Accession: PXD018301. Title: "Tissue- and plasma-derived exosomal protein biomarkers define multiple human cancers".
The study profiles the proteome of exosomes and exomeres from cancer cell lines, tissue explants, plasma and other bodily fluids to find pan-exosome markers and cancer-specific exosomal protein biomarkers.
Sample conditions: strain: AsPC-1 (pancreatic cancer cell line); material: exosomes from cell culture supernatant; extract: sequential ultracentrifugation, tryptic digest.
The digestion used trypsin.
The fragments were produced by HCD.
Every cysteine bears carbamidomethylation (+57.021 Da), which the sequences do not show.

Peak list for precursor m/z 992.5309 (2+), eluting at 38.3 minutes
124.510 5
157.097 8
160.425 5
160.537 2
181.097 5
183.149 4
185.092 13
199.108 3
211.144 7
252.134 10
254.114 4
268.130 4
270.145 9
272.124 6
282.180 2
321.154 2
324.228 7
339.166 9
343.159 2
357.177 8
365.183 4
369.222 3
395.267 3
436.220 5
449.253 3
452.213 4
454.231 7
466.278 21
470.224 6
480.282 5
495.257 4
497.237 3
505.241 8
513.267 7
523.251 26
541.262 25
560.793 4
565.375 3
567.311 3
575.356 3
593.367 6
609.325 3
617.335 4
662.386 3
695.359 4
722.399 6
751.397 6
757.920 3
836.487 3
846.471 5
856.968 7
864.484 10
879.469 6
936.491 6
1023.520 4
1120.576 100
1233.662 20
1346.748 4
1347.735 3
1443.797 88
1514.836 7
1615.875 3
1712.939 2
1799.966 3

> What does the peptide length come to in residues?
The peptide is 20 residues long.

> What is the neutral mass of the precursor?
The expression (m/z − 1.00728) × 2 evaluates to 1983.047 Da.

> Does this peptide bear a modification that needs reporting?
No, none to report.

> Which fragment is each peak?
369.22 y(3)+ | 466.28 y(4)+ | 879.47 y(8)+ | 936.49 y(9)+ | 1023.52 y(10)+ | 1120.58 y(11)+ | 560.79 y(11)++ | 1233.66 y(12)+ | 617.34 y(12)++ | 1346.75 y(13)+ | 1443.80 y(14)+ | 722.40 y(14)++ | 1514.84 y(15)+ | 757.92 y(15)++ | 1615.88 y(16)+ | 1712.94 y(17)+ | 856.97 y(17)++ | 1799.97 y(18)+ | 185.09 b(2)+ | 272.12 b(3)+ | 470.22 b(5)+ | 541.26 b(6)+ | 751.40 b(8)+ | 864.48 b(9)+ | 449.25 y(4)-NH3+ | 254.11 b(3)-H2O+ | 452.21 b(5)-H2O+ | 523.25 b(6)-H2O+ | 846.47 b(9)-H2O+ | 157.10 a(2)+ | 513.27 a(6)+ | 836.49 a(9)+ | 181.10 internal-PT-H2O | 183.15 internal-PI-CO | 199.11 internal-PT | 211.14 internal-PI | 252.13 internal-PTA-H2O | 270.15 internal-PTA | 282.18 internal-API | 324.23 internal-PIL | 339.17 internal-PSGP | 343.16 internal-GPST | 357.18 internal-SPTA | 395.27 internal-APIL | 454.23 internal-PSPTA | 480.28 internal-PTAPI | 593.37 internal-PTAPIL

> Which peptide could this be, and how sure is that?
SPSPTAPILPSGPSTQPPPR
Confidence: near certain

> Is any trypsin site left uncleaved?
There are none.

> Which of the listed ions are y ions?
y3, y4, y8, y9, y10, y11, y12, y13, y14, y15, y16, y17 and y18.

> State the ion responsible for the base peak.
m/z 1120.576 is labelled y(11)+, which refers to the last 11 residues (PSGPSTQPPPR), charge 1+.

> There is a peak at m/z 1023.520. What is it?
m/z 1023.520 corresponds to y(10)+, i.e. the last 10 residues (SGPSTQPPPR), charge 1+.